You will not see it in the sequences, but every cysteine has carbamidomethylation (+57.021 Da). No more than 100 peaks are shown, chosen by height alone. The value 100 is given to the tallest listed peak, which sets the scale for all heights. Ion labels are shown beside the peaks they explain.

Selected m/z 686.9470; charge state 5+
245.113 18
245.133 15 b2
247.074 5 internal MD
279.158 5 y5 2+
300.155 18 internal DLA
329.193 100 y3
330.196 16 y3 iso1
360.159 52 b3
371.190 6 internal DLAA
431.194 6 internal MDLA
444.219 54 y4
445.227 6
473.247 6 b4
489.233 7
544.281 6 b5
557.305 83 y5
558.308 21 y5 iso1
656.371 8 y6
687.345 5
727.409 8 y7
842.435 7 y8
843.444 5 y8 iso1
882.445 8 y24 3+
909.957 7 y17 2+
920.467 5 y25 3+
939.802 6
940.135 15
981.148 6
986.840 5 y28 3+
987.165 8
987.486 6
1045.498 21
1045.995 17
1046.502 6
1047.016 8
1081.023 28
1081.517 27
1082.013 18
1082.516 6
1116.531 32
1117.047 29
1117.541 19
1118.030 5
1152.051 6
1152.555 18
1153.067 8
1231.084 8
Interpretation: LMDLAAGNGVFLHCLPAHRGEEVTDAVLDGPR (90%)
Modifications: only the fixed ones
Elemental formula: C148H236N44O46S2
Calculated mass: 3429.6922 Da
Matched intensity: 57%
Backbone bonds with an ion: 13 of 31
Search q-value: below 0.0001
From protein: Ornithine carbamoyltransferase (argF, Q9A653)
Residues: 254-285
Taxon: Caulobacter vibrioides

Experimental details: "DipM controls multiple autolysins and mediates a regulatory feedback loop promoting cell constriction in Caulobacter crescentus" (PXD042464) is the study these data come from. Source species: Caulobacter vibrioides. Recorded for this sample: strain: NA1000 derivative; material: cells; extract: anti-FLAG co-immunoprecipitation after formaldehyde crosslinking. enzyme=trypsin. Precursors were fragmented using HCD; instrument: Q Exactive Plus.